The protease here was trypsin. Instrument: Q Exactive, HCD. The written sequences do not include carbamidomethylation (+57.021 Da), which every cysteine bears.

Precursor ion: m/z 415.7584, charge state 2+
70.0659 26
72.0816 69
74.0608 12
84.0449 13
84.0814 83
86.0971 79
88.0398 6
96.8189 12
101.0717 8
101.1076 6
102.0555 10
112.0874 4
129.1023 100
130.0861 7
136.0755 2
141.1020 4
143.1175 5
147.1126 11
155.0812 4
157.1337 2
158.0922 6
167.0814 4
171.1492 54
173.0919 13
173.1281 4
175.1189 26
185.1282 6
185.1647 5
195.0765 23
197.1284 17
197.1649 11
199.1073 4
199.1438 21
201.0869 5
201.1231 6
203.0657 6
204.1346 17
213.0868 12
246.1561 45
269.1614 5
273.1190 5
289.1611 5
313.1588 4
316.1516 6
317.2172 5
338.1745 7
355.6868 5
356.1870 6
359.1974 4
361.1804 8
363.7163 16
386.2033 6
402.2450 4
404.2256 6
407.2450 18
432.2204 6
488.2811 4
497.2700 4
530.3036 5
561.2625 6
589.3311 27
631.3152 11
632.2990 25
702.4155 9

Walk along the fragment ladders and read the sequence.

Precursor record: m/z 415.7584 | charge 2+ | neutral mass 829.502 Da.

y ions: C-terminus first, starting mass water plus a proton (19.018):
y1 147.1126: +128.0948 = K
y2 204.1346: +57.0220 = G
y3 317.2172: +113.0826 = L/I
y5 488.2811: +171.0639 = a gap that fits G + N (order open)
y6 589.3311: +101.0500 = T
y7 702.4155: +113.0844 = L/I
Beyond the last y ion, up to the whole peptide (MH+): 128.09 = K

Reading, N- to C-terminus: KLT[171.0639 Da]LGK (unresolved stretches are given as masses). L is written for L/I.

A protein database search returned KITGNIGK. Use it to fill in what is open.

Gap 171.0639 -> GN (171.064)
The whole peptide comes to 829.502 Da, against 829.502 measured.

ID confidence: firm, 99%
Annotation: y1-H2O = 129.1023, imm K-NH3 = 84.0814, imm L/I = 86.0971, y6 = 589.3311, precursor-NH3(2+) = 407.2450, y2 = 204.1346, imm T = 74.0608, y1 = 147.1126, y7 = 702.4155, y1-NH3 = 130.0861, a1 = 101.1076, y3 = 317.2172, b5-NH3 = 497.2700, y5 = 488.2811